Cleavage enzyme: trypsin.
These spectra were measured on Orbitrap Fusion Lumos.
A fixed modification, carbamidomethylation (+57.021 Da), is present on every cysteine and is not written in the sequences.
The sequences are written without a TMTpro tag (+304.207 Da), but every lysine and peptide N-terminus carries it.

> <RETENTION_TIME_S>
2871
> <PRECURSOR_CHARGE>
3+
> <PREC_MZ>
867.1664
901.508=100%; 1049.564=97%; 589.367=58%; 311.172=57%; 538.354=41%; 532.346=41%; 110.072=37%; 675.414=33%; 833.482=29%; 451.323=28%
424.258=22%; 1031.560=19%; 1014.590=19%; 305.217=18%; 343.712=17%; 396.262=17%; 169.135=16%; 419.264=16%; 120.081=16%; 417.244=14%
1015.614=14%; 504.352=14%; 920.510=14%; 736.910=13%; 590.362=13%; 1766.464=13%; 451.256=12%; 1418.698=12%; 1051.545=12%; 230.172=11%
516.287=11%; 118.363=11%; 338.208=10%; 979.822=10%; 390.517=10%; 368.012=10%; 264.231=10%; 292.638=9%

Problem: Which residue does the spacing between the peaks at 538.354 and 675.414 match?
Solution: The gap is 137.060, which matches histidine (H), residue mass 137.059.

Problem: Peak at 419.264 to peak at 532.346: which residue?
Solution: They sit 113.082 apart, and that matches leucine or isoleucine (L/I) (residue mass 113.084).

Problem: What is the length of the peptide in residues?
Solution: A total of 19 residues.

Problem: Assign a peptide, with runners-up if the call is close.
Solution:
* GGIGPFSEPVNIIIPEHSK | 0.99

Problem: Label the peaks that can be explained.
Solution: 110.072 Imm-H, 120.081 Imm-F, 305.217 whole tag, 311.172 PVN internal, 338.208 y3^2, 419.264 b2, 424.258 PVNI internal, 451.256 y5^2, 451.323 y1, 504.352 a3, 532.346 b3, 538.354 y2, 589.367 b4, 675.414 y3, 833.482 b6, 901.508 y5, 920.510 b7, 1014.590 y6, 1031.560 b17^2, 1049.564 b8

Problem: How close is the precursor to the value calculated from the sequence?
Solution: Since the calculated m/z is 867.1628, the error works out to +4.1 ppm.

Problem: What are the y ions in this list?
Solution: y1, y2, y3, y5 and y6.

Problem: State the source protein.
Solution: Tyrosine-protein kinase Mer (Mertk, Q60805), residues 462 to 480.